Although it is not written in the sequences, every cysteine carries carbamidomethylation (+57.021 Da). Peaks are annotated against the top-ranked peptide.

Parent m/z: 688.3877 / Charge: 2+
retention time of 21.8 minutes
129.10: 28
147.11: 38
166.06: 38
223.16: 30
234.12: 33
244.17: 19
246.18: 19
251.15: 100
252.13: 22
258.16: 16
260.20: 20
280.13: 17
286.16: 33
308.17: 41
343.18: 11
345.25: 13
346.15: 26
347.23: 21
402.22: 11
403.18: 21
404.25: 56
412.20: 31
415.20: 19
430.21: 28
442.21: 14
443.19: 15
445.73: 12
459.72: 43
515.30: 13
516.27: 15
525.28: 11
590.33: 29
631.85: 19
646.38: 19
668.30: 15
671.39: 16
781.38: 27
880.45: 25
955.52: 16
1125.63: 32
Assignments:
* 147.11 = y(1) +K
* 246.18 = y(2) +V
* 345.25 = y(3) +V
* 955.52 = y(9)
* 1125.63 = y(11) +GL
* 631.85 = y(12)++ +H
* 251.15 = b(2) +LH
* 308.17 = b(3) +G
* 781.38 = b(8)
* 459.72 = b(9)++ +H
* 516.27 = b(10)++ +L
* 129.10 = y(1)-H2O
* 223.16 = a(2)
Best hit: LHGLGTDSHLVVK
Conf.: confident
Modifications: none; Formula: C61H102N18O18; Monoisotopic mass: 1374.7619 Da; Precursor error: -0.8 ppm; Bonds covered: 9 of 12; From protein: Arf-GAP with Rho-GAP domain, ANK repeat and PH domain-containing protein 1 (ARAP1, Q96P48); Observed mass: 1374.761 Da

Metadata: This one is from Homo sapiens. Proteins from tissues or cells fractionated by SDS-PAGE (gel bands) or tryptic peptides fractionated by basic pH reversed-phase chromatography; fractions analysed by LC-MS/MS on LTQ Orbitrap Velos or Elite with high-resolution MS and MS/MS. Sample conditions: clinical group: histologically normal; time: adult; material: monocytes; extract: basic reversed-phase peptide fractionation; method: basic reversed-phase fractionation, LTQ Orbitrap Elite; fraction: 27. Peptides were fragmented with HCD.